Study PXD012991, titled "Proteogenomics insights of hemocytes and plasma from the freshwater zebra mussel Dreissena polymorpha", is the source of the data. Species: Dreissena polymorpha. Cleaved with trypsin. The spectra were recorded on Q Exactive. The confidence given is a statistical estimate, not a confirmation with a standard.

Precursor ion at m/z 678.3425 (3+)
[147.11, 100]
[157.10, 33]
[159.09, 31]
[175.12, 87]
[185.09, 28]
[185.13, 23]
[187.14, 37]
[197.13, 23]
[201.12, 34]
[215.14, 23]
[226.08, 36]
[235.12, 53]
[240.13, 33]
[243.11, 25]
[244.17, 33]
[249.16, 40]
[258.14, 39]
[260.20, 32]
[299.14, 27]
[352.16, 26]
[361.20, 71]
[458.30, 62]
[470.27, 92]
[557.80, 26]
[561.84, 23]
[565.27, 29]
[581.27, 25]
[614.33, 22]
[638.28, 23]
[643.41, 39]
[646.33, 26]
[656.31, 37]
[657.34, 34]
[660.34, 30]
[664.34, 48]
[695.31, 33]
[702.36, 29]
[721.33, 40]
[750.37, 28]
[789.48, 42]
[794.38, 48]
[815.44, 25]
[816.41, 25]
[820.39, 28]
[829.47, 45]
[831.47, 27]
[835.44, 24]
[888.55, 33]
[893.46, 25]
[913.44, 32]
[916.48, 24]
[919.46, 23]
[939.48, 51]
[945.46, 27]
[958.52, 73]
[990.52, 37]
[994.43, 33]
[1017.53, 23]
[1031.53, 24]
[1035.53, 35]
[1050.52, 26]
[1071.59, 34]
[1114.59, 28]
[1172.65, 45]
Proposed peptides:
#1 NQDFQEVTIEADGKPTLK (99%)
Mods: none | Elemental formula: C88H141N23O32 | Monoisotopic mass: 2032.0113 Da | Share of listed intensity explained: 21% | Bond coverage: 9 of 17 | Organism: Dreissena polymorpha | Residues the ladder does not order: N1-Q2, D3-V7, A11-D12, G13-K14, P15-T16
Fragment ions: y1 at 147.11, y2 at 260.20, y4 at 458.30, y6 at 643.41, y8 at 829.47, y9 at 958.52, y10 at 1071.59, y11 at 1172.65, b2 at 243.11, b2-NH3 at 226.08